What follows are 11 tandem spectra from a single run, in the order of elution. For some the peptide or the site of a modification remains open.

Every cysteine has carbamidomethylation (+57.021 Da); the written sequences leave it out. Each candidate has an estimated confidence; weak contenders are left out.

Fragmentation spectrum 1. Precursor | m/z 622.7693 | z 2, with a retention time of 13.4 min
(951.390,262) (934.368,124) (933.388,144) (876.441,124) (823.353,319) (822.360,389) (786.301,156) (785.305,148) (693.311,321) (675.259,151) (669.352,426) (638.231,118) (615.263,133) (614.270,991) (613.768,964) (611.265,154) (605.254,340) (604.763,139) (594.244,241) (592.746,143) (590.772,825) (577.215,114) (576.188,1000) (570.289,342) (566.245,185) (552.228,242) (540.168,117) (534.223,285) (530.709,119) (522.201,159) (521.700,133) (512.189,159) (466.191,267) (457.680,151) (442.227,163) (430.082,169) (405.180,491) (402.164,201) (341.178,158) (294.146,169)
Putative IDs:
- ALEQQVEEM(ox)K, carrying an aluminium ion in place of three protons (+23.958 Da) at an undetermined site	probable
Ions assigned: 294.146 y2; 576.188 y4; 675.259 y5; 402.164 y6^2; 466.191 y7^2; 530.709 y8^2; 442.227 b4; 570.289 b5; 669.352 b6; 822.360 b7; 951.390 b8; 405.180 y3-18; 512.189 y4-64; 785.305 y6-18; 786.301 y6-17; 457.680 y7-17^2; 521.700 y8-18^2; 522.201 y8-17^2; 933.388 b8-18; 934.368 b8-17; 590.772 precursor-64^2; 613.768 precursor-18^2; 614.270 precursor-17^2; 430.082 internal-E(al)EM(ox)

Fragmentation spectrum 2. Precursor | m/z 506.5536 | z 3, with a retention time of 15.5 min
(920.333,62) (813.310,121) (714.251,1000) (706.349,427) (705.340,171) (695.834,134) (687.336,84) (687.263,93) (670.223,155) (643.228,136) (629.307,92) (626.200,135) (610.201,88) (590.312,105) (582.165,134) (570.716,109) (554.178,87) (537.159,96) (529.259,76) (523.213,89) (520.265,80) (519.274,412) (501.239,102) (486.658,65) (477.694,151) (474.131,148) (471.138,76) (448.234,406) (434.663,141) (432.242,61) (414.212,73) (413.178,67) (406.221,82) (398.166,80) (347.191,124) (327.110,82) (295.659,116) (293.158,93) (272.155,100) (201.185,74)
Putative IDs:
- GETTTEAVDAATAEK and an aluminium ion in place of three protons (+23.958 Da), position not fixed by the fragments	probable
Ions assigned: 347.191 y3; 448.234 y4; 519.274 y5; 590.312 y6; 295.659 y6^2; 705.340 y7; 714.251 b7; 813.310 b8; 687.336 y7-18

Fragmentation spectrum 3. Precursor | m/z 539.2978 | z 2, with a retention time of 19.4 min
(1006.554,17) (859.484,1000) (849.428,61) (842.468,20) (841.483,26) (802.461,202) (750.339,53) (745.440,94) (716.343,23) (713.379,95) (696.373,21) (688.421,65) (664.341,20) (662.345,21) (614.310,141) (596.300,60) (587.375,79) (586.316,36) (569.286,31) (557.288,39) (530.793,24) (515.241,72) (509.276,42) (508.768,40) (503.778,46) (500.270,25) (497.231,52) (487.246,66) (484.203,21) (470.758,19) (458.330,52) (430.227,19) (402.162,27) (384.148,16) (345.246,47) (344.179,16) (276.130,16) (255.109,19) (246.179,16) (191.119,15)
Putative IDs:
- AFGGGTE(me)VVVK	possible
Ions assigned: 246.179 y2; 345.246 y3; 587.375 y5; 688.421 y6; 745.440 y7; 802.461 y8; 859.484 y9; 1006.554 y10; 503.778 y10^2; 276.130 b3; 841.483 y9-18; 842.468 y9-17; 191.119 a2; 530.793 precursor-17^2; 344.179 internal-TE(me)V

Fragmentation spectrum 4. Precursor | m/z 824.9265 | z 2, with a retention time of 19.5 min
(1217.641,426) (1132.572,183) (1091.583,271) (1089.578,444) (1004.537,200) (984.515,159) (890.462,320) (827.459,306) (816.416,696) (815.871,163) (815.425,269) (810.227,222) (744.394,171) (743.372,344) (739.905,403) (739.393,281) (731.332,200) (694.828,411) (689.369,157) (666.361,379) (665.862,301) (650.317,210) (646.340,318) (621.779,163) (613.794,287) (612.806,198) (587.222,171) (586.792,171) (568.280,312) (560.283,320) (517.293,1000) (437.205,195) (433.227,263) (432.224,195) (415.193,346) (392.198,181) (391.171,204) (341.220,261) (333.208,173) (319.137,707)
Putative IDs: no reliable match

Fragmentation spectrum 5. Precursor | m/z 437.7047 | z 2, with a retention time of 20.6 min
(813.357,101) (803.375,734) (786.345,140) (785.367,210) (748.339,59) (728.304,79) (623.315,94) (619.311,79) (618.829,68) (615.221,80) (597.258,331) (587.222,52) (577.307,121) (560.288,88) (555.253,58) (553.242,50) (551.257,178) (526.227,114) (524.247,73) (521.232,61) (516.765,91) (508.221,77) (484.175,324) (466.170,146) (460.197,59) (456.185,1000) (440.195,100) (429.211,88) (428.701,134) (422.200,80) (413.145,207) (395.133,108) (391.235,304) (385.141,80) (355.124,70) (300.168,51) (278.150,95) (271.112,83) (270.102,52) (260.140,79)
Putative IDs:
- AD(-h2o)EWLMK	possible
- ADE(-h2o)WLMK	unlikely
Ions assigned for the first candidate: 278.150 y2; 391.235 y3; 577.307 y4; 803.375 y6; 484.175 b4; 597.258 b5; 728.304 b6; 260.140 y2-18; 560.288 y4-17; 785.367 y6-18; 786.345 y6-17; 466.170 b4-18; 270.102 a3; 456.185 a4; 428.701 precursor-18^2; 300.168 internal-WL; 395.133 internal-D(-h2o)EW-18; 413.145 internal-D(-h2o)EW; 429.211 internal-EWL; 526.227 internal-D(-h2o)EWL

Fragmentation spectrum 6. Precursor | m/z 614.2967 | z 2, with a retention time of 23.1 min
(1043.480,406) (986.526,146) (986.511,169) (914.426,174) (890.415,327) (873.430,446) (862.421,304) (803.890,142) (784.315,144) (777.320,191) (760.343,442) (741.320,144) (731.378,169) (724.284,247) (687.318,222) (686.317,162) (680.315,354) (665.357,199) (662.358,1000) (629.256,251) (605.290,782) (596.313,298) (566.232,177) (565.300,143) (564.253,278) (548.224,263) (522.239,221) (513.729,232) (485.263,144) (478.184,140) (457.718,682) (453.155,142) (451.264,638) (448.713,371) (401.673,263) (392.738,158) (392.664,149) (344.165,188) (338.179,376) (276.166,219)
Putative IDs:
- ALELDPNLYR, carrying an aluminium ion in place of three protons (+23.958 Da) at an undetermined site	probable
Ions assigned: 338.179 y2; 451.264 y3; 565.300 y4; 662.358 y5; 914.426 y7; 457.718 y7^2; 1043.480 y8; 522.239 y8^2; 566.232 b5; 777.320 b7; 890.415 b8; 784.315 y6-17; 392.664 y6-17^2; 448.713 y7-18^2; 513.729 y8-17^2; 548.224 b5-18; 862.421 a8; 605.290 precursor-18^2

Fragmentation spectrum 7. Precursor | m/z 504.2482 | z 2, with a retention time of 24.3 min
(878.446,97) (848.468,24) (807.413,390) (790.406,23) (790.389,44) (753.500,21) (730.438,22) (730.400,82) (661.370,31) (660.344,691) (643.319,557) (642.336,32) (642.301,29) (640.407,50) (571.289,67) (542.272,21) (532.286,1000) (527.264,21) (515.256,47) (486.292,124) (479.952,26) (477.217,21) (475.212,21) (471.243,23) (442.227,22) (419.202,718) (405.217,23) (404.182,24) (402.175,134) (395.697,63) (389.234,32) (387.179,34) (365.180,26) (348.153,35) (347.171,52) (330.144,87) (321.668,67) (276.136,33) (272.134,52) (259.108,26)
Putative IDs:
- EAFQLFD(-h2o)R	probable
Ions assigned: 272.134 y2; 419.202 y3; 532.286 y4; 660.344 y5; 807.413 y6; 878.446 y7; 348.153 b3; 402.175 y3-17; 515.256 y4-17; 642.336 y5-18; 643.319 y5-17; 321.668 y5-18^2; 790.389 y6-17; 395.697 y6-17^2; 330.144 b3-18; 571.289 b5-18; 276.136 internal-FQ; 347.171 internal-AFQ

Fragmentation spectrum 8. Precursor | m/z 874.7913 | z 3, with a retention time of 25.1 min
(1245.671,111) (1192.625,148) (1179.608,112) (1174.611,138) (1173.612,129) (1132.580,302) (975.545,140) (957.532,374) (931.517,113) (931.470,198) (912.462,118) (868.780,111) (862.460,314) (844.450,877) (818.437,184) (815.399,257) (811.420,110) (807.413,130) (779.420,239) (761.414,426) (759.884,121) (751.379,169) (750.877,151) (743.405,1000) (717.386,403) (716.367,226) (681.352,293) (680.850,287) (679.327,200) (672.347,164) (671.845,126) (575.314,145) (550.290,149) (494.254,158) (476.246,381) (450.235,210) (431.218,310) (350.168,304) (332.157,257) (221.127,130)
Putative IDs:
- TFTVTEKPEVIDASELTPAVT(-h2o)TYK	possible
- TFTVTEKPEVIDASELTPAVTT(-h2o)YK	possible
Ions assigned for the first candidate: 494.254 y4; 761.414 y7; 862.460 y8; 975.545 y9; 350.168 b3; 550.290 b5; 679.327 b6; 807.413 b7; 1132.580 b10; 1245.671 b11; 680.850 b12^2; 716.367 b13^2; 759.884 b14^2; 931.470 b17^2; 476.246 y4-18; 575.314 y5-18; 743.405 y7-18; 844.450 y8-18; 957.532 y9-18; 1173.612 y11-18; 332.157 b3-18; 671.845 b12-18^2; 750.877 b14-18^2; 751.379 b14-17^2; 815.399 b15-18^2; 221.127 a2; 779.420 a7; 868.780 precursor-18^3; 672.347 b12-18^2 iso1; 681.352 b12^2 iso1; 1174.611 y11-18 iso1

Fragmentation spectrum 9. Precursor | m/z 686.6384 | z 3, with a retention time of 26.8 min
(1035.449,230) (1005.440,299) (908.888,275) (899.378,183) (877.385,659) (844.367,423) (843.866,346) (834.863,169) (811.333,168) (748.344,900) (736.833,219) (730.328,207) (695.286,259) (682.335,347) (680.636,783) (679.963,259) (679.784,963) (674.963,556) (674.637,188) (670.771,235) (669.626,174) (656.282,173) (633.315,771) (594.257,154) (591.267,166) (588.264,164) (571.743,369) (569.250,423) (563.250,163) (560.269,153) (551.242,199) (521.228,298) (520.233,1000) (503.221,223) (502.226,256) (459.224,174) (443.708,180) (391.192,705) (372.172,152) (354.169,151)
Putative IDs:
- ELESQISELQEDLESER and an aluminium ion in place of three protons (+23.958 Da), position not fixed by the fragments	probable
Ions assigned: 391.192 y3; 520.233 y4; 633.315 y5; 748.344 y6; 877.385 y7; 1005.440 y8; 503.221 y8^2; 679.784 y11^2; 843.866 y14^2; 372.172 b3; 502.226 y4-18; 730.328 y6-18; 670.771 y11-18^2; 834.863 y14-18^2; 899.378 y15-18^2; 354.169 b3-18; 569.250 b5-18; 682.335 b6-18; 1035.449 b9-18; 680.636 precursor-18^3; 844.367 y14^2 iso1

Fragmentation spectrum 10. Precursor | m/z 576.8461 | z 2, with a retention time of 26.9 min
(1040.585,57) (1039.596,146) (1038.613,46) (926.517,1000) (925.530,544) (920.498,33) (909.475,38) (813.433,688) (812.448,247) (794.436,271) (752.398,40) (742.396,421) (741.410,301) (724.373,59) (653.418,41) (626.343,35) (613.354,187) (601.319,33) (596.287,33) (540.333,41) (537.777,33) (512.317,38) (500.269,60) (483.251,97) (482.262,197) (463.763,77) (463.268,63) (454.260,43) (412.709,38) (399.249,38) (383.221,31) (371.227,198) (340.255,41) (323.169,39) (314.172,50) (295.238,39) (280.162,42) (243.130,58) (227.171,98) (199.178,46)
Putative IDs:
- ILLAELEQ(-nh3)LK	likely
Ions assigned: 371.227 y3; 500.269 y4; 613.354 y5; 742.396 y6; 813.433 y7; 926.517 y8; 463.763 y8^2; 1039.596 y9; 227.171 b2; 340.255 b3; 540.333 b5; 653.418 b6; 482.262 y4-18; 483.251 y4-17; 724.373 y6-18; 909.475 y8-17; 199.178 a2; 314.172 internal-LAE

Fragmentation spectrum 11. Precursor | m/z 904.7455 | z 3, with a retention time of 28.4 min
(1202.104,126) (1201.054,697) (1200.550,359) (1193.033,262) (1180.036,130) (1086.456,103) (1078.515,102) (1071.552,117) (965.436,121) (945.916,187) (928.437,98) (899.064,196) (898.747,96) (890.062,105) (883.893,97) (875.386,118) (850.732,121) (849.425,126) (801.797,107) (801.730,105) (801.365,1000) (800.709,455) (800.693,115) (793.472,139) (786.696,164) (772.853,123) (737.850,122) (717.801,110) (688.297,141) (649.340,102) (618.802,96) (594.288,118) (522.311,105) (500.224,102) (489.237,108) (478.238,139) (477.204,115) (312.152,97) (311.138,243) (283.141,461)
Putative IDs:
- YFPDVTVTWEVDGTTQTTGIENSK with an aluminium ion in place of three protons (+23.958 Da) (unlocalised)	possible
Ions assigned: 849.425 y8; 618.802 y12^2; 688.297 y13^2; 945.916 y17^2; 801.365 y22^3; 311.138 b2; 1193.033 y22-17^2; 283.141 a2; 898.747 precursor-18^3; 899.064 precursor-17^3; 312.152 internal-PDV

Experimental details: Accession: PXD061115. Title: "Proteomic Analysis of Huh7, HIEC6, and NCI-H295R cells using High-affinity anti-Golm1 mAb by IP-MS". The sample was prepared from Homo sapiens. Recorded for this sample: strain: NCI-H295R; treatment: control IgG pull-down; extract: immunoprecipitation. Protease: trypsin. The instrument was Bruker Daltonics timsTOF series.